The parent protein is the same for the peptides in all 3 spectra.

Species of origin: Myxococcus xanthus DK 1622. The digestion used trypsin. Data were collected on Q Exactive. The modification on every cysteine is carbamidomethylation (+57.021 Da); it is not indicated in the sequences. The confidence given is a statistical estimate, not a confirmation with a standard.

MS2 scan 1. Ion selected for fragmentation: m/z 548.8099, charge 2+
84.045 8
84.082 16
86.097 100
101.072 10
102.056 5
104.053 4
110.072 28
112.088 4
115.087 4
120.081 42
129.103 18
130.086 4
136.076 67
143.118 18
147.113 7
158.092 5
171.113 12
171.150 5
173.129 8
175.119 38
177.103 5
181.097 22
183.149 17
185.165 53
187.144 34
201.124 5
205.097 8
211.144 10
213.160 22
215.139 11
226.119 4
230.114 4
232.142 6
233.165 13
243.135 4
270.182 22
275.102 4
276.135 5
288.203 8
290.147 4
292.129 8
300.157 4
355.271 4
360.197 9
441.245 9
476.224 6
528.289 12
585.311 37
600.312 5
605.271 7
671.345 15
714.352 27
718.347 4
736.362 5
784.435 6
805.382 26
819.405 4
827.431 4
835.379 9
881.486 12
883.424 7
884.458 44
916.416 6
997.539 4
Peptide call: VLGLEGPAQGR [very high]
Annotation:
84.045 8 imm(E-H2O)
84.082 16 ?
86.097 100 imm(L/I)
101.072 10 imm(Q)
102.056 5 imm(E)
104.053 4 ?
110.072 28 ?
112.088 4 imm(R-NH3)
115.087 4 ?
120.081 42 ?
129.103 18 ?
130.086 4 ?
136.076 67 ?
143.118 18 int LG-CO
147.113 7 ?
158.092 5 y1-NH3
171.113 12 int LG
171.150 5 ?
173.129 8 ?
175.119 38 y1
177.103 5 ?
181.097 22 ?
183.149 17 ?
185.165 53 a2
187.144 34 ?
201.124 5 ?
205.097 8 ?
211.144 10 ?
213.160 22 b2
215.139 11 int LE-CO
226.119 4 int GPA
230.114 4 ?
232.142 6 y2
233.165 13 ?
243.135 4 int LE
270.182 22 b3
275.102 4 ?
276.135 5 ?
288.203 8 ?
290.147 4 ?
292.129 8 ?
300.157 4 int GLE
355.271 4 ?
360.197 9 y3
441.245 9 ?
476.224 6 ?
528.289 12 y5
585.311 37 y6
600.312 5 ?
605.271 7 ?
671.345 15 ?
714.352 27 y7
718.347 4 ?
736.362 5 ?
784.435 6 ?
805.382 26 ?
819.405 4 ?
827.431 4 y8
835.379 9 ?
881.486 12 ?
883.424 7 ?
884.458 44 y9
916.416 6 ?
997.539 4 y10

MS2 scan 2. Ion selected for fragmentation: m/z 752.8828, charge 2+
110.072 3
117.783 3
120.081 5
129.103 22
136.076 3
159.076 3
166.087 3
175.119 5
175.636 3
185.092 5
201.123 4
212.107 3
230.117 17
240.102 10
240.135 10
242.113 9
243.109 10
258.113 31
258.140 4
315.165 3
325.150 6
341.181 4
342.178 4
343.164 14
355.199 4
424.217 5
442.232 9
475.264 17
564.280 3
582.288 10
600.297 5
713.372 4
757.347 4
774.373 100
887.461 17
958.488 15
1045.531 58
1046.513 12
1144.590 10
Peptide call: TGTTVSAIPSDSVNR [very high]
Annotation:
110.072 3 ?
117.783 3 ?
120.081 5 ?
129.103 22 ?
136.076 3 ?
159.076 3 b2
166.087 3 ?
175.119 5 y1
175.636 3 ?
185.092 5 int PS
201.123 4 int TV
212.107 3 ?
230.117 17 ?
240.102 10 ?
240.135 10 ?
242.113 9 b3-H2O
243.109 10 ?
258.113 31 ?
258.140 4 ?
315.165 3 ?
325.150 6 ?
341.181 4 ?
342.178 4 ?
343.164 14 b4-H2O
355.199 4 ?
424.217 5 ?
442.232 9 b5-H2O
475.264 17 y4
564.280 3 y11-NH3²⁺
582.288 10 ?
600.297 5 b7-H2O
713.372 4 b8-H2O
757.347 4 y7-NH3
774.373 100 y7
887.461 17 y8
958.488 15 y9
1045.531 58 y10
1046.513 12 ?
1144.590 10 y11

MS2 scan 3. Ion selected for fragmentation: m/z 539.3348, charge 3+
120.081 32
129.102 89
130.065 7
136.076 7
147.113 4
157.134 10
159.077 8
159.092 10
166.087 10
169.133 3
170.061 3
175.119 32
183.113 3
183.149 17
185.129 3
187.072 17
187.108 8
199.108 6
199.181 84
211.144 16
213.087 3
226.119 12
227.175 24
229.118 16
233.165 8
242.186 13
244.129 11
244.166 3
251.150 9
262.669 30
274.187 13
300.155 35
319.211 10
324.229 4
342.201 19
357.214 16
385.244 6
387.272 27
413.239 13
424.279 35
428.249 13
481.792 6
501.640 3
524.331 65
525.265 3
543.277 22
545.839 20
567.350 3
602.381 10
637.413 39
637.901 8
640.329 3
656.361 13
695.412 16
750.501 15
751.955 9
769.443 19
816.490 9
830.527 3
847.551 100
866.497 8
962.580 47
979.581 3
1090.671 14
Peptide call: ILDALKDPLLHLVR [very high]
Annotation:
120.081 32 ?
129.102 89 ?
130.065 7 ?
136.076 7 ?
147.113 4 ?
157.134 10 int AL-CO
159.077 8 int DA-CO
159.092 10 ?
166.087 10 ?
169.133 3 ?
170.061 3 ?
175.119 32 y1
183.113 3 ?
183.149 17 int PL-CO
185.129 3 int AL
187.072 17 int DA
187.108 8 ?
199.108 6 ?
199.181 84 a2
211.144 16 int PL
213.087 3 int DP
226.119 12 ?
227.175 24 b2
229.118 16 int LD
233.165 8 ?
242.186 13 int LK
244.129 11 int KD
244.166 3 ?
251.150 9 int LH
262.669 30 y4²⁺
274.187 13 y2
300.155 35 int LDA
319.211 10 y5²⁺
324.229 4 int PLL
342.201 19 b3
357.214 16 int LKD
385.244 6 a4
387.272 27 y3
413.239 13 b4
424.279 35 y7²⁺
428.249 13 int DALK
481.792 6 y8²⁺
501.640 3 y13³⁺
524.331 65 y4
525.265 3 ?
543.277 22 ?
545.839 20 y9²⁺
567.350 3 ?
602.381 10 y10²⁺
637.413 39 y5
637.901 8 y11²⁺
640.329 3 ?
656.361 13 ?
695.412 16 y12²⁺
750.501 15 y6
751.955 9 y13²⁺
769.443 19 b7
816.490 9 ?
830.527 3 y7-NH3
847.551 100 y7
866.497 8 b8
962.580 47 y8
979.581 3 b9
1090.671 14 y9

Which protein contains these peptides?
histidine kinase (cheA4, Q1D8X0).

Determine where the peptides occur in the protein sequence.
VLGLEGPAQGR (28-38), ILDALKDPLLHLVR (430-443), TGTTVSAIPSDSVNR (586-600).

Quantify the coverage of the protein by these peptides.
Coverage 5% (40/848 residues).